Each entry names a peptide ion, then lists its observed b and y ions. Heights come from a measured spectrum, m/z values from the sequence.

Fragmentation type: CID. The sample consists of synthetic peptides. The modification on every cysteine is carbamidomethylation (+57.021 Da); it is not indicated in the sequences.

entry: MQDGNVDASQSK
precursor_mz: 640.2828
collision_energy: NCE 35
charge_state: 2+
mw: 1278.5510
peakList:
  234.145: 7  # y2
  260.106: 21  # b2
  318.153: 1  # y6^2+
  362.203: 7  # y3
  375.133: 13  # b3
  432.155: 3  # b4
  449.235: 21  # y4
  453.220: 1  # y9^2+
  520.273: 30  # y5
  546.198: 11  # b5
  574.763: 9  # y11^2+
  635.299: 21  # y6
  645.266: 1  # b6
  734.368: 22  # y7
  760.293: 9  # b7
  831.330: 5  # b8
  848.411: 11  # y8
  905.432: 25  # y9
  918.362: 2  # b9
  1020.459: 100  # y10
  1046.421: 3  # b10
  1133.453: 3  # b11
  1148.518: 3  # y11

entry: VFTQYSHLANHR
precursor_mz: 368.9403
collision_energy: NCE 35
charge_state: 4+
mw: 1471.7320
peakList:
  156.593: 1  # y2^2+
  166.424: 1  # y4^3+
  175.119: 3  # y1
  204.119: 1  # y5^3+
  213.614: 1  # y3^2+
  247.144: 26  # b2
  249.133: 4  # y4^2+
  249.805: 3  # y6^3+
  305.675: 5  # y5^2+
  312.178: 1  # y2
  333.170: 3  # y8^3+
  348.192: 2  # b3
  374.204: 4  # y6^2+
  375.856: 2  # y9^3+
  417.720: 8  # y7^2+
  426.221: 2  # y3
  432.206: 1  # b7^2+
  433.547: 1  # b11^3+
  458.562: 100  # y11^3+
  476.250: 1  # b4
  488.748: 1  # b8^2+
  497.258: 4  # y4
  499.252: 53  # y8^2+
  563.281: 17  # y9^2+
  581.288: 1  # b10^2+
  610.342: 4  # y5
  613.805: 4  # y10^2+
  639.314: 1  # b5
  687.339: 1  # y11^2+
  726.346: 1  # b6
  747.401: 1  # y6

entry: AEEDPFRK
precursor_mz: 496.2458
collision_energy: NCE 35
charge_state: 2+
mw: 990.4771
peakList:
  147.113: 1  # y1
  201.087: 26  # b2
  274.171: 10  # y4^2+
  303.214: 1  # y2
  330.130: 5  # b3
  331.685: 2  # y5^2+
  396.206: 34  # y6^2+
  423.193: 2  # b7^2+
  445.157: 33  # b4
  450.282: 2  # y3
  460.727: 10  # y7^2+
  542.209: 1  # b5
  547.335: 100  # y4
  662.362: 20  # y5
  689.278: 1  # b6
  791.405: 26  # y6
  845.379: 7  # b7
  920.447: 1  # y7

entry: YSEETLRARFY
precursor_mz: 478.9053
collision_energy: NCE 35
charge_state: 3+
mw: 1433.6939
peakList:
  182.081: 2  # y1
  243.129: 1  # y3^2+
  251.103: 12  # b2
  329.150: 1  # y2
  356.698: 2  # y5^2+
  380.145: 1  # b3
  413.240: 3  # y6^2+
  440.214: 1  # b7^2+
  463.764: 20  # y7^2+
  485.251: 1  # y3
  509.188: 1  # b4
  528.285: 21  # y8^2+
  553.783: 1  # b9^2+
  556.288: 2  # y4
  592.807: 100  # y9^2+
  627.317: 12  # b10^2+
  636.323: 92  # y10^2+
  712.389: 1  # y5
  723.320: 1  # b6
  825.473: 1  # y6
  926.521: 1  # y7

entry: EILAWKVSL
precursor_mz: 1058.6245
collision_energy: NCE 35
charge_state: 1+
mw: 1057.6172
peakList:
  356.218: 1  # b3
  427.255: 3  # b4
  446.297: 9  # y4
  613.334: 19  # b5
  632.377: 9  # y5
  703.414: 4  # y6
  741.429: 14  # b6
  816.498: 3  # y7
  840.498: 100  # b7
  927.530: 79  # b8
  929.582: 3  # y8

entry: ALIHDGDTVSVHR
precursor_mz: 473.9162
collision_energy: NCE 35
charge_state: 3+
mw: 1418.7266
peakList:
  156.593: 1  # y2^2+
  175.119: 3  # y1
  185.128: 7  # b2
  206.127: 1  # y3^2+
  218.139: 1  # b4^2+
  249.643: 17  # y4^2+
  298.213: 3  # b3
  299.177: 9  # y5^2+
  304.164: 1  # b6^2+
  312.178: 16  # y2
  349.701: 25  # y6^2+
  361.677: 2  # b7^2+
  407.214: 13  # y7^2+
  411.246: 19  # y3
  435.271: 9  # b4
  435.725: 9  # y8^2+
  493.239: 8  # y9^2+
  498.278: 100  # y4
  505.251: 4  # b10^2+
  550.298: 2  # b5
  561.768: 48  # y10^2+
  597.347: 8  # y5
  607.320: 1  # b6
  618.310: 45  # y11^2+
  623.315: 6  # b12^2+
  698.394: 1  # y6
  722.347: 21  # b7
  813.421: 1  # y7
  823.394: 29  # b8
  870.443: 1  # y8
  922.463: 6  # b9
  985.470: 2  # y9
  1009.495: 1  # b10
  1108.563: 1  # b11
  1122.529: 1  # y10